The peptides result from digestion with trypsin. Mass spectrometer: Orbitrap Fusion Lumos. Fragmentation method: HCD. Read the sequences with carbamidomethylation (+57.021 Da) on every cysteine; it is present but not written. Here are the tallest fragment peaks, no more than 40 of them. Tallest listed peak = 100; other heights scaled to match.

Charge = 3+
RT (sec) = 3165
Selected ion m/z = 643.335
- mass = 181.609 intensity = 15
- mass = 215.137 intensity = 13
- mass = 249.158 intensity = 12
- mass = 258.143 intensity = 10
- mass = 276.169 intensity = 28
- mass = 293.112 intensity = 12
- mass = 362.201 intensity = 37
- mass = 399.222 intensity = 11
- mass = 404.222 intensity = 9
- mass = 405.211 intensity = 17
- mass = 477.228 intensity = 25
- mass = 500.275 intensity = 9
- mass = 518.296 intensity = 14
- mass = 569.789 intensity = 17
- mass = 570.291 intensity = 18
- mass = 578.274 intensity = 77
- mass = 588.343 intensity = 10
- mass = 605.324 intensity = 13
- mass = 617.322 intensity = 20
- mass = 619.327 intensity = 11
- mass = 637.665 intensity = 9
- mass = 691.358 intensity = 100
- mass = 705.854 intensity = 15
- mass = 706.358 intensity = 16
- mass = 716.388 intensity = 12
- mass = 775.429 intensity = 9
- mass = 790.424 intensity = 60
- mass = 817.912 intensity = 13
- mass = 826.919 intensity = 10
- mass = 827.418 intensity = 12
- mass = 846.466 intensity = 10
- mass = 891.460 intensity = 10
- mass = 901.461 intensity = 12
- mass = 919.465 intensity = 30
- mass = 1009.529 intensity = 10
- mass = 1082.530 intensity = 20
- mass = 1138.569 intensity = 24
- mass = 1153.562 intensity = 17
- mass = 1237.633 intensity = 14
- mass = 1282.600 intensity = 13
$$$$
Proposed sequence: FKEIKEAYEVLTDSQK [firm]
Modified residues: none
Monoisotopic mass: 1926.9939 Da
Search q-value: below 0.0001
Observed mass: 1926.983 Da
Peak annotations: int(LT) 215.137 | y2-NH3 258.143 | b2 276.169 | int(YE) 293.112 | y3 362.201 | b3 405.211 | y4 477.228 | b4 518.296 | b9²⁺ 569.789 | b9²⁺+i 570.291 | y5 578.274 | b10²⁺ 619.327 | p-NH3³⁺ 637.665 | y6 691.358 | y12²⁺ 705.854 | y12²⁺+i 706.358 | b6 775.429 | y7 790.424 | y14-H2O²⁺ 817.912 | y14²⁺ 826.919 | b14²⁺ 827.418 | b7 846.466 | y8-H2O 901.461 | y8 919.465 | b8 1009.529 | y9 1082.530 | b9 1138.569 | y10 1153.562 | b10 1237.633 | y11 1282.600